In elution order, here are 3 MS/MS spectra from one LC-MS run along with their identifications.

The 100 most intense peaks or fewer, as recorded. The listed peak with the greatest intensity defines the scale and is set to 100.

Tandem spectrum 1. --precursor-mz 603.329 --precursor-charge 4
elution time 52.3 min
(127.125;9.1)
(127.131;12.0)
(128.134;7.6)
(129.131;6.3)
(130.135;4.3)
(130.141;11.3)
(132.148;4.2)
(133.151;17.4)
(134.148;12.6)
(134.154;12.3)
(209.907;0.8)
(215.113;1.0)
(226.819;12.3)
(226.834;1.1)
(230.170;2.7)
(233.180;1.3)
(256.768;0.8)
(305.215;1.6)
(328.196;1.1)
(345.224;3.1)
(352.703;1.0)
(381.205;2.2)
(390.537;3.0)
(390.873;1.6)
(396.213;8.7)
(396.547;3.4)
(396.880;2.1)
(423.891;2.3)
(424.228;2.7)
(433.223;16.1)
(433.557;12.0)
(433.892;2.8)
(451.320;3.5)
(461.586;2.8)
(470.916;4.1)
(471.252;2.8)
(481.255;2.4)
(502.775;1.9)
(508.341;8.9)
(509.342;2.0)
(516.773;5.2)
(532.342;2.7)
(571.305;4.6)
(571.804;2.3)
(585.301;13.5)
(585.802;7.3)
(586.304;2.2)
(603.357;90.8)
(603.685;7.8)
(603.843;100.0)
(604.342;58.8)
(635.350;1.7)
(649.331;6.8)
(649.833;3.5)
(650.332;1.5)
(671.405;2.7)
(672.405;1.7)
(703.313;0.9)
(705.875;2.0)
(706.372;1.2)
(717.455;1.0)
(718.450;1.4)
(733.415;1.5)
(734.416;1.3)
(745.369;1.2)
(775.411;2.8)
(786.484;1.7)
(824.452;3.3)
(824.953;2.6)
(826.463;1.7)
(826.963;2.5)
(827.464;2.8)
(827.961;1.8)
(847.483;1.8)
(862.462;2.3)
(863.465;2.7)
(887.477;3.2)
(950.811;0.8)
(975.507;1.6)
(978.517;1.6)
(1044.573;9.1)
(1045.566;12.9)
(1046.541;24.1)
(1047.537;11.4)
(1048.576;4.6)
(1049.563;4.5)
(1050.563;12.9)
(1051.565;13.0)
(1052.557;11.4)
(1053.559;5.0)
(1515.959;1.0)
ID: (tmtpro)-RAGDEQAHQLISEYGK(tmtpro)
Reliability: 99%
Modified residues: a TMTpro tag on the N-terminus and a TMTpro tag on K16
Monoisotopic mass: 2409.2898 Da
Intensity explained: 31%
Bond coverage: 10 of 15
Organism: Bdellovibrio bacteriovorus
Order not shown by the fragments: R1-D4, E5-Q6, S12-E13
Peaks accounted for: y1 451.320 | y2 508.341 | y3 671.405 | y5 887.477 | b4++ 352.703 | b6++ 481.255 | b7++ 516.773 | b8++ 585.301 | b8+++ 390.537 | b9++ 649.331 | b9+++ 433.223 | b10++ 705.875 | b10+++ 470.916 | whole tag 305.215 | reporter ion 127.125 | reporter ion 127.131 | reporter ion 128.134 | reporter ion 129.131 | reporter ion 130.135 | reporter ion 130.141 | reporter ion 132.148 | reporter ion 133.151 | reporter ion 134.148 | reporter ion 134.154 | b8+++ isotope 390.873 | b9+++ isotope 433.557 | b9+++ 2nd isotope 433.892 | b10+++ isotope 471.252 | y2 isotope 509.342 | b8++ isotope 585.802 | b8++ 2nd isotope 586.304 | b9++ isotope 649.833 | b9++ 2nd isotope 650.332 | y3 isotope 672.405 | b10++ isotope 706.372

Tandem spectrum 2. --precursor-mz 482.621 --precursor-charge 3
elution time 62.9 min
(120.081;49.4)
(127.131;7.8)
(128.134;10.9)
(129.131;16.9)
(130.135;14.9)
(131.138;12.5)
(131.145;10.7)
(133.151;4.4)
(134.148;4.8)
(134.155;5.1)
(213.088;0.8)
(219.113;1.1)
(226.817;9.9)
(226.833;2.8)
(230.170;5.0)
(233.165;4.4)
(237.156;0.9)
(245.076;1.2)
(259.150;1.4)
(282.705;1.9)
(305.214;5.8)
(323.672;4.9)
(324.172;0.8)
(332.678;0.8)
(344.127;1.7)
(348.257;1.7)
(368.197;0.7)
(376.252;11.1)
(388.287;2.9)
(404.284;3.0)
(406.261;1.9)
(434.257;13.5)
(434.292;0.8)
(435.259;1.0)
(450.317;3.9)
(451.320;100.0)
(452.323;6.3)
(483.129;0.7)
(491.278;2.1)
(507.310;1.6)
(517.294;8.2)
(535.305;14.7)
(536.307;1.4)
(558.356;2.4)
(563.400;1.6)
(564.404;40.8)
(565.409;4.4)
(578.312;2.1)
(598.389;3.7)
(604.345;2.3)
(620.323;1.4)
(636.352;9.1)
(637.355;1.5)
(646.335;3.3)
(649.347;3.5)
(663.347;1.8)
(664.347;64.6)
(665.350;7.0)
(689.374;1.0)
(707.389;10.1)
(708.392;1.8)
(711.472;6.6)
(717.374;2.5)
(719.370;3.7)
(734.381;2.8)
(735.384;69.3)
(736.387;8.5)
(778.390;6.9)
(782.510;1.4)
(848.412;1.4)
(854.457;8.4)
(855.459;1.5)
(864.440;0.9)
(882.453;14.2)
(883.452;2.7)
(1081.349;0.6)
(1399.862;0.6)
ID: (tmtpro)-ETEAFLK(tmtpro)
Reliability: 99%
Modified residues: a TMTpro tag on the N-terminus and a TMTpro tag on K7
Monoisotopic mass: 1444.8423 Da
Intensity explained: 85%
Bond coverage: 6 of 6
Organism: Bdellovibrio bacteriovorus
Order not shown by the fragments: none
Peaks accounted for: y1 451.320 | y2 564.404 | y2++ 282.705 | y3 711.472 | y4 782.510 | b1 434.257 | b2 535.305 | b3 664.347 | b4 735.384 | b5 882.453 | y1-NH3 434.292 | b2-H2O 517.294 | b3-H2O 646.335 | b4-H2O 717.374 | b5-H2O 864.440 | a1 406.261 | a2 507.310 | a3 636.352 | a4 707.389 | a5 854.457 | internal AF 219.113 | Imm-F 120.081 | whole tag 305.214 | reporter ion 127.131 | reporter ion 128.134 | reporter ion 129.131 | reporter ion 130.135 | reporter ion 131.138 | reporter ion 131.145 | reporter ion 133.151 | reporter ion 134.148 | reporter ion 134.155 | b1 isotope 435.259 | y1 isotope 452.323 | b2 isotope 536.307 | y2 isotope 565.409 | a3 isotope 637.355 | b3 isotope 665.350 | a4 isotope 708.392 | b4 isotope 736.387 | a5 isotope 855.459 | b5 isotope 883.452

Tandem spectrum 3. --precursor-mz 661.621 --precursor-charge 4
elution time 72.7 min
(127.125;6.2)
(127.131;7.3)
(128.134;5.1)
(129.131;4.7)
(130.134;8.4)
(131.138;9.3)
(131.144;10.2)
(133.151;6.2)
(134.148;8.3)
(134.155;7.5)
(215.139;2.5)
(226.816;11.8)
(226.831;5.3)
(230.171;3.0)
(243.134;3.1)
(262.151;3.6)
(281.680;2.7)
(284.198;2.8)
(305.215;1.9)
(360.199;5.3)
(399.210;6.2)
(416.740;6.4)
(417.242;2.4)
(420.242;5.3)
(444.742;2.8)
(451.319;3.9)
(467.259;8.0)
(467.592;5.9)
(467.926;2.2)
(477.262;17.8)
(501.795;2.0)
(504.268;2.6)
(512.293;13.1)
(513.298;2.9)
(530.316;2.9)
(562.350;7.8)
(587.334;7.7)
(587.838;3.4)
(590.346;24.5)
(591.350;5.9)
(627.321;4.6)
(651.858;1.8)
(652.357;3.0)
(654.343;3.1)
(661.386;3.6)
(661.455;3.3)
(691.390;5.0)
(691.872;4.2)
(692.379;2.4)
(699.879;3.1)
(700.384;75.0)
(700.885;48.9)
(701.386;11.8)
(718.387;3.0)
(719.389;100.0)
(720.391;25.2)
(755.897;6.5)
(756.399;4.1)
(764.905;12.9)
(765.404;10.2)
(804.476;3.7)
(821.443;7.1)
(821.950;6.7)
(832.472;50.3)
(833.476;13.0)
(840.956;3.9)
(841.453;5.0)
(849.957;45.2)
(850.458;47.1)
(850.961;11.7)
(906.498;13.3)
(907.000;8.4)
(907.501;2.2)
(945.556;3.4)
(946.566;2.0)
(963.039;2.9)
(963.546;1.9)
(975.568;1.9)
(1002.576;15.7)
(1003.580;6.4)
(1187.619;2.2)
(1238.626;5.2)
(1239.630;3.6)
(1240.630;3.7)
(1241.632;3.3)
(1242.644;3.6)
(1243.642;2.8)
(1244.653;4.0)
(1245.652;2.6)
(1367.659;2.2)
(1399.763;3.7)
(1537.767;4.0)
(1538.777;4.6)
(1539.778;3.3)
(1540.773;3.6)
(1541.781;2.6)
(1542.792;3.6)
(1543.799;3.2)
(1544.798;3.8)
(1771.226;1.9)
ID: (tmtpro)-DGIELLGLEPENK(tmtpro)DIHSR
Reliability: 99%
Modified residues: a TMTpro tag on the N-terminus and a TMTpro tag on K13
Monoisotopic mass: 2642.4525 Da
Intensity explained: 85%
Bond coverage: 16 of 17
Organism: Bdellovibrio bacteriovorus
Order not shown by the fragments: S17-R18
Peaks accounted for: y2 262.151 | y3 399.210 | y4 512.293 | y5 627.321 | y6++ 530.316 | y7++ 587.334 | y8++ 651.858 | y9 1399.763 | y9++ 700.384 | y9+++ 467.259 | y10++ 764.905 | y11++ 821.443 | y12++ 849.957 | y13++ 906.498 | y14++ 963.039 | b1 420.242 | b2 477.262 | b3 590.346 | b4 719.389 | b5 832.472 | b6 945.556 | b7 1002.576 | y9-NH3++ 691.872 | y10-H2O++ 755.897 | y12-H2O++ 840.956 | a3 562.350 | a4 691.390 | a5 804.476 | internal IE-CO 215.139 | internal IE 243.134 | internal LLG 284.198 | whole tag 305.215 | reporter ion 127.125 | reporter ion 127.131 | reporter ion 128.134 | reporter ion 129.131 | reporter ion 130.134 | reporter ion 131.138 | reporter ion 131.144 | reporter ion 133.151 | reporter ion 134.148 | reporter ion 134.155 | y9+++ isotope 467.592 | y9+++ 2nd isotope 467.926 | y4 isotope 513.298 | y7++ isotope 587.838 | b3 isotope 591.350 | y9-NH3++ isotope 692.379 | y9++ isotope 700.885 | y9++ 2nd isotope 701.386 | b4 isotope 720.391 | y10-H2O++ isotope 756.399 | y10++ isotope 765.404 | y11++ isotope 821.950 | b5 isotope 833.476 | y12-H2O++ isotope 841.453 | y12++ isotope 850.458 | y12++ 2nd isotope 850.961 | y13++ isotope 907.000 | y13++ 2nd isotope 907.501 | b6 isotope 946.566 | y14++ isotope 963.546 | b7 isotope 1003.580

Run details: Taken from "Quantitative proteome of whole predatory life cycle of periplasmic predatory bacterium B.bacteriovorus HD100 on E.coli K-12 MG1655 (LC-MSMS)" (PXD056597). The sample analysed here came from Bdellovibrio bacteriovorus HD100. Sample details: strain: HD100 and K-12 MG1655; material: cell pellet; genotype: wild type; medium: Ca/HEPES buffer. The protein sample was treated with trypsin for digestion. Acquisition instrument: Orbitrap Fusion Lumos.